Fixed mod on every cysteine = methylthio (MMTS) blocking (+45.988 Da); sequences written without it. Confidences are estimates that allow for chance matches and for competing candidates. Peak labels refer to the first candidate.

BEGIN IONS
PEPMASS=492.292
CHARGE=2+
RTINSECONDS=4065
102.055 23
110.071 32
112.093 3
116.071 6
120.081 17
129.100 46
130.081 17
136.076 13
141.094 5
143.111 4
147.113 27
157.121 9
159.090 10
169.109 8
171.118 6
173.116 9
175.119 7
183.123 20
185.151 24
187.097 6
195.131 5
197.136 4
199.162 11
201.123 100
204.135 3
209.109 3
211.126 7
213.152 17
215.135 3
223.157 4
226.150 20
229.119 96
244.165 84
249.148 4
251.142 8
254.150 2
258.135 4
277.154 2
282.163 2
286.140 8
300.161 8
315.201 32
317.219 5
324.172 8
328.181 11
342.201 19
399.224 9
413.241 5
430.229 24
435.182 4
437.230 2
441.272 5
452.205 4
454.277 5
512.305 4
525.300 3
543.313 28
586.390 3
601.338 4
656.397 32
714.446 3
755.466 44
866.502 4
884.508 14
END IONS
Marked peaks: [(147.113, "y1+ +K"), (244.165, "y2+ +P"), (315.201, "y3+ +A"), (430.229, "y4+ +D"), (543.313, "y5+ +I"), (656.397, "y6+ +L"), (755.466, "y7+ +V"), (884.508, "y8+ +E"), (229.119, "b2+ +VE"), (441.272, "b4+ +VL"), (525.300, "y5-H2O+"), (866.502, "y8-H2O+"), (201.123, "a2+"), (342.201, "int(EVL)"), (413.241, "int(LIDA)"), (102.055, "imm E")]
Possible peptides:
1. VEVLIDAPK (very high)
Modified residues: none; Calculated mass: 982.5699 Da; Backbone bonds with an ion: 8 of 8; Measured neutral mass: 982.569 Da; Residues whose order the peaks leave open: none

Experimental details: Species sampled: Campylobacter jejuni subsp. jejuni 81116. Experimental condition: strain: 81116; genome: CP000814; material: cells; extract: periplasmic proteins (osmotic shock, TCA precipitation); medium: BHI with 5% fetal bovine serum; time: 16-18 h; setting: microaerobic, 37 °C. Digestion: trypsin. Source instrument: Q Exactive.